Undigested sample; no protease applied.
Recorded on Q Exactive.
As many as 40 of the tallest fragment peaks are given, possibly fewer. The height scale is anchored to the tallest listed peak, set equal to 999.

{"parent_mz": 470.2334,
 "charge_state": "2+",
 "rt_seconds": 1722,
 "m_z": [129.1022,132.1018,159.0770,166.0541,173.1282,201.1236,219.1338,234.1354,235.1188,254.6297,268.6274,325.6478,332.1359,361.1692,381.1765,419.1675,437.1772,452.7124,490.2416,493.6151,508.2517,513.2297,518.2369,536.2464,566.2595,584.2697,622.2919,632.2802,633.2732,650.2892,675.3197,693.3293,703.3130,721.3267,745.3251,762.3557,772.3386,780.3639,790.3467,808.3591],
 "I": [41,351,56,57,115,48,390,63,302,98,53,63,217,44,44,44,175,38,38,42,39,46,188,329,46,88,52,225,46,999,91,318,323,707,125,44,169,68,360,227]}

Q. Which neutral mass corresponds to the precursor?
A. First m/z − 1.00728, then × 2: 938.452 Da.

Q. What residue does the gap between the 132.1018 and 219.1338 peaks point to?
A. The gap equals 87.0320 and corresponds to serine (S), which has a residue mass of 87.0320.

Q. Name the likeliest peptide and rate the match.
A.
#1 HPDSVNASL | 99%

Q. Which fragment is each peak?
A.
- 132.1018: y1
- 219.1338: y2
- 235.1188: b2
- 437.1772: b4
- 536.2464: b5
- 268.6274: b5^2+
- 650.2892: b6
- 325.6478: b6^2+
- 721.3267: b7
- 361.1692: b7^2+
- 808.3591: b8
- 201.1236: y2-H2O
- 332.1359: b3-H2O
- 419.1675: b4-H2O
- 518.2369: b5-H2O
- 632.2802: b6-H2O
- 703.3130: b7-H2O
- 790.3467: b8-H2O
- 508.2517: a5
- 622.2919: a6
- 693.3293: a7
- 780.3639: a8
- 159.0770: internal AS
- 513.2297: internal PDSVN
- 584.2697: internal PDSVNA

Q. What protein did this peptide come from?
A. Rho GTPase-activating protein 11A (ARHGAP11A, Q6P4F7), residues 934 to 942.

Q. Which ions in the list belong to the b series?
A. b2, b4, b5, b6, b7 and b8.

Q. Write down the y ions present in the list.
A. y1 and y2.